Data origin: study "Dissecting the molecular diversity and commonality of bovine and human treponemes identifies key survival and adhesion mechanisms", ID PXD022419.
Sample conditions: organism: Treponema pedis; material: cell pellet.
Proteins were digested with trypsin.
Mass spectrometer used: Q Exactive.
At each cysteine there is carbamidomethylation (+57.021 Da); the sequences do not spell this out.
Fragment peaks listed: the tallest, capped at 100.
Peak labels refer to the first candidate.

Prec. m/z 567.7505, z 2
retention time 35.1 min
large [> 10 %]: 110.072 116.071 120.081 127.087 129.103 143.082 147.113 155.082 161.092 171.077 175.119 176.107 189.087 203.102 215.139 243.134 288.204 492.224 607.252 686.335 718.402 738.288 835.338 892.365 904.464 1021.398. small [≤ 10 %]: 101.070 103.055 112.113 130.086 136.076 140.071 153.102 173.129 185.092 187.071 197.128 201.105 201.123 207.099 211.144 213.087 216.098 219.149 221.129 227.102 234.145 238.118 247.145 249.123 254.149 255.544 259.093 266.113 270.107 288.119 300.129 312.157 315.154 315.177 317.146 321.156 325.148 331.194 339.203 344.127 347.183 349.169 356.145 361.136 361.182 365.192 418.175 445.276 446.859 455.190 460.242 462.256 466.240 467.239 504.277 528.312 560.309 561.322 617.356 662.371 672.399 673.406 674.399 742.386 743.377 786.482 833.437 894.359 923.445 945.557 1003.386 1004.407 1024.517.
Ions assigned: y1+ +R (175.12), y3+ +GE (361.18), y4+ +M (492.22), y5+ +D (607.25), y6+ +M (738.29), y7+ +P (835.34), y7++ (418.18), y8+ +G (892.37), y9+ +E (1021.40), b2+ +IE (243.13), y6-NH3++ (361.14), y9-H2O+ (1003.39), a2+ (215.14), int. PMD (344.13)
Peptide candidates:
1. IEGPMDMGER 99%
Modifications: none; Calculated mass: 1133.4845 Da; Share of listed intensity explained: 28%; Bonds covered: 8 of 9; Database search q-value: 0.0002; Protein match: methylaspartate ammonia-lyase (TPE_1176, S6A3L3); Residues: 272-281; Order not fixed by the main ion series: G8-E9